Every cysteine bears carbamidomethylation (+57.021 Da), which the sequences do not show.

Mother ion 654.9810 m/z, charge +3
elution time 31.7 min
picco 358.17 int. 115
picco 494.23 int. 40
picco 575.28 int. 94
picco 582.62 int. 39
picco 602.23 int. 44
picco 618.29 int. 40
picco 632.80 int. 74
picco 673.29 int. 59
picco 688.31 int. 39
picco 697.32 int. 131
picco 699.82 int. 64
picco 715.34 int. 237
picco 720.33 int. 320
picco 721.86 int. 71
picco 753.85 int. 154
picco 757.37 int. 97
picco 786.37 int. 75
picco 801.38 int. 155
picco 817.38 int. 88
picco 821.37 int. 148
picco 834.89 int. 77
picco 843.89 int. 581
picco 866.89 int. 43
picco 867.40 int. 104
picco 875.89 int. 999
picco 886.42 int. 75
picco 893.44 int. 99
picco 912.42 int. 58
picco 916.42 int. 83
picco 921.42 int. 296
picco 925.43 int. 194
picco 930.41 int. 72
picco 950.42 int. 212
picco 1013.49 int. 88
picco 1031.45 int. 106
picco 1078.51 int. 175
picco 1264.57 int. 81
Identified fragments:
| m/z | ion |
|---|---|
| 494.23 | y4 |
| 720.33 | y6 |
| 821.37 | y7 |
| 950.42 | y8 |
| 1078.51 | y9 |
| 575.28 | y10²⁺ |
| 1264.57 | y11 |
| 632.80 | y11²⁺ |
| 697.32 | y12²⁺ |
| 753.85 | y13²⁺ |
| 875.89 | y15²⁺ |
| 925.43 | y16²⁺ |
| 757.37 | y7-CH4SO |
| 886.42 | y8-CH4SO |
| 688.31 | y12-H2O²⁺ |
| 721.86 | y13-CH4SO²⁺ |
| 843.89 | y15-CH4SO²⁺ |
| 866.89 | y15-H2O²⁺ |
| 916.42 | y16-H2O²⁺ |
| 867.40 | b8-H2O |
Peptide candidates:
1) LVDELEDAKETPEEM(ox)AK, secure
Chemical formula: C82H135N19O34S
Explained intensity: 68%
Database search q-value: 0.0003
Precursor neutral mass: 1961.921 Da
Stretches of unproven order: D3-E4, P12-E13, E14-K17

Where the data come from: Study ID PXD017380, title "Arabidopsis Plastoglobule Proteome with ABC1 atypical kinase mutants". The sample originates from Arabidopsis thaliana. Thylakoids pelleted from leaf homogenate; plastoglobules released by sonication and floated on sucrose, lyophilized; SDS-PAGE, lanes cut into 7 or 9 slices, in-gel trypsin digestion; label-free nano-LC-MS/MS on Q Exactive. Sample conditions: strain: Col-0; time: 2.5 weeks growth; medium: soil, 16 hour photoperiod. Proteins were subjected to digestion with trypsin. Tandem mass spectra were obtained on Q Exactive.